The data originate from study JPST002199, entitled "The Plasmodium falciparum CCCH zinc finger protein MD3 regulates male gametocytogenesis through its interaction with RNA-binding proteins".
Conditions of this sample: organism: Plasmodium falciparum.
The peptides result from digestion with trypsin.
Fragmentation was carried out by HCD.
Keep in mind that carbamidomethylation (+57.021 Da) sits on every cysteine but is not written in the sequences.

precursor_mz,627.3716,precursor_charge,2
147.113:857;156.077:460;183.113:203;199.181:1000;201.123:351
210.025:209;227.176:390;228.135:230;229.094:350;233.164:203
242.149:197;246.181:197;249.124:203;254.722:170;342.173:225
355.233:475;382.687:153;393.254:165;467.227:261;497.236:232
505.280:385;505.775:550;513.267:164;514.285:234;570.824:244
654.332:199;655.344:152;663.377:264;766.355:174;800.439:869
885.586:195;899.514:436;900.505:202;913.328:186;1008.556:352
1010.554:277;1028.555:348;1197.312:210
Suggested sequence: LLQVHNGVFVK (confidence 99%)
PTMs: none
Chemical formula: C59H96N16O14
Calculated mass: 1252.7292 Da
Precursor mass error: -0.4 ppm
Bonds covered: 8 of 10
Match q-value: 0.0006
Precursor neutral mass: 1252.729 Da
Order taken from the database: N6-V8
Ion assignments: {"a2": 199.181, "y7": 800.439, "y1": 147.113, "y9-NH3 2+": 505.775, "b3": 355.233, "y8": 899.514, "b2": 227.176, "b9": 1008.556, "y9-NH3": 1010.554, "y6": 663.377, "y10 2+": 570.824, "y9 2+": 514.285, "int QV": 228.135, "int LQ": 242.149, "y2": 246.181, "y3": 393.254}